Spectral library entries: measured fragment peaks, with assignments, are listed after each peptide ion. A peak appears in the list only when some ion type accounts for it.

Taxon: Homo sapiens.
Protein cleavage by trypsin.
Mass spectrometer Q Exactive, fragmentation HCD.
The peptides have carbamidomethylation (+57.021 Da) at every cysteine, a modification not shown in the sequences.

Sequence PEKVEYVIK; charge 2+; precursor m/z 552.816
129.1019   100 y1-H2O
130.0860   42 y1-NH3
136.0753   36 imm(Y)
147.1124   56 y1
199.1071   50 a2
201.1227   9 internal VE-CO
227.1019   30 b2
229.1171   18 internal VE
260.1964   21 y2
265.1178   9 internal EY-CO
293.1124   10 internal EY
355.1965   15 b3
357.2128   7 internal EKV
392.1794   18 internal VEY
436.2532   7 b4-H2O
454.2639   10 b4
491.2469   5 internal VEYV
522.3300   8 y4
583.3072   6 b5
651.3732   11 y5
746.3664   10 b6
750.4380   17 y6
845.4391   15 b7
878.5325   21 y7
958.5272   6 b8
1007.5752   10 y8
Estimated confidence: 99%